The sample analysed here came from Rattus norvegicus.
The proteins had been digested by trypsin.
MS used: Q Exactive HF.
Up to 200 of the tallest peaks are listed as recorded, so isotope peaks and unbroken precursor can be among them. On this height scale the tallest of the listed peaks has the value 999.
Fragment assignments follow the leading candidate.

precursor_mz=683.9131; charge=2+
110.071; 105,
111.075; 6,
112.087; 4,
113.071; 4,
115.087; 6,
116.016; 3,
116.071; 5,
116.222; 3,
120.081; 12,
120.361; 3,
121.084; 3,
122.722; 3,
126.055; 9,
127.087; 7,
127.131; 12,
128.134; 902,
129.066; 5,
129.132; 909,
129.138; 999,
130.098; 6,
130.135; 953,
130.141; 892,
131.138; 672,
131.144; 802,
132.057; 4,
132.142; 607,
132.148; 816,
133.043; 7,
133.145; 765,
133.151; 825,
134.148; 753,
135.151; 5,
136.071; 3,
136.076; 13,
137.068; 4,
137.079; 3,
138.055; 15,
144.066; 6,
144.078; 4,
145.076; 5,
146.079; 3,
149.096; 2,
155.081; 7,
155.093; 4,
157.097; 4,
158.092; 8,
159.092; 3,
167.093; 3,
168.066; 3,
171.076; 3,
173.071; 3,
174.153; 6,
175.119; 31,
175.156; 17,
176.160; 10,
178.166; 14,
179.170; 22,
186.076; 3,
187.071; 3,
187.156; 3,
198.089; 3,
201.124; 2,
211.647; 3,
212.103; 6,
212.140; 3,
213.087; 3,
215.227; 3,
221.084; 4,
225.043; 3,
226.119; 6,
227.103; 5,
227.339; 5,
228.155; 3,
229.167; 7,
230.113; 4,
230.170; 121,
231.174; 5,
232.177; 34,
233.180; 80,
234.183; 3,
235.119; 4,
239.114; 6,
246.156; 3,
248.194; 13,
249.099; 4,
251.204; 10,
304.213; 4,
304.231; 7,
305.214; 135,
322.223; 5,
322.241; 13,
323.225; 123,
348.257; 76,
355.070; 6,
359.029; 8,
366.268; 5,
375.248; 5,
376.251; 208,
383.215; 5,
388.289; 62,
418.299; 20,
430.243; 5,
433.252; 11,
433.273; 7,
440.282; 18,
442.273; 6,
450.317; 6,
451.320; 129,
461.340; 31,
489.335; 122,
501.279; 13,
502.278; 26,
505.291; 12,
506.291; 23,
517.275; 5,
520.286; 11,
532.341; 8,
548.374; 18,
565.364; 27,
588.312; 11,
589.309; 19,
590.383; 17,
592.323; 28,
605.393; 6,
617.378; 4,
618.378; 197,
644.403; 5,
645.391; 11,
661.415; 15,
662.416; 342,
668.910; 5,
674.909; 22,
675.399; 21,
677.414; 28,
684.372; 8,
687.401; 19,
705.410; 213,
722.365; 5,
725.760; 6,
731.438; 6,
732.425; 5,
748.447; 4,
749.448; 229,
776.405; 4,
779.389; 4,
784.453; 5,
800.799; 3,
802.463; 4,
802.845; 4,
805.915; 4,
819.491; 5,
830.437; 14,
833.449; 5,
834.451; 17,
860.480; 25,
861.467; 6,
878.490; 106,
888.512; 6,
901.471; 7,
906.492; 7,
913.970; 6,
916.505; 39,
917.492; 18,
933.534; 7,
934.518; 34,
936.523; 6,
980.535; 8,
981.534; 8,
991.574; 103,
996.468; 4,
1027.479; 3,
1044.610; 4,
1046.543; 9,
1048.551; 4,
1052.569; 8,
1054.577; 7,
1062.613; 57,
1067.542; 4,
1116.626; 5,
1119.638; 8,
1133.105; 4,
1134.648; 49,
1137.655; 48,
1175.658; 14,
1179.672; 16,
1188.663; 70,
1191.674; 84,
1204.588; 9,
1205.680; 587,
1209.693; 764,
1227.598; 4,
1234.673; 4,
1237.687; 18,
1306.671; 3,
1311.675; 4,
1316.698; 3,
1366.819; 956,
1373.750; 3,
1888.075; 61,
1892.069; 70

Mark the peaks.
- 451.320: y1 +K[TMTpro]
- 565.364: y2 +N
- 662.416: y3 +P
- 749.448: y4 +S
- 878.490: y5 +E
- 991.574: y6 +I
- 376.251: b1 +[TMTpro]-A
- 489.335: b2 +I
- 618.378: b3 +E
- 705.410: b4 +S
- 802.463: b5 +P
- 916.505: b6 +N
- 644.403: y3-H2O
- 645.391: y3-NH3
- 731.438: y4-H2O
- 732.425: y4-NH3
- 860.480: y5-H2O
- 861.467: y5-NH3
- 687.401: b4-H2O
- 784.453: b5-H2O
- 348.257: a1
- 461.340: a2
- 590.383: a3
- 677.414: a4
- 888.512: a6
- 674.909: precursor-H2O²⁺
- 675.399: precursor-NH3²⁺
- 1366.819: precursor
- 305.214: cleaved tag
- 127.131: reporter
- 128.134: reporter
- 129.132: reporter
- 129.138: reporter
- 130.135: reporter
- 130.141: reporter
- 131.138: reporter
- 131.144: reporter
- 132.142: reporter
- 132.148: reporter
- 133.145: reporter
- 133.151: reporter
- 134.148: reporter
- 135.151: reporter

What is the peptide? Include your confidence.
1. [TMTpro]-AIESPNK[TMTpro], 99%

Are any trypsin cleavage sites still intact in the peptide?
No, none.

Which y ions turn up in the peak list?
y1, y2, y3, y4, y5 and y6.

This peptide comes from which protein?
Receptor expression-enhancing protein 5 (Reep5, B2RZ37), residues 74 to 80; the same sequence is also encoded elsewhere (other genes: 2).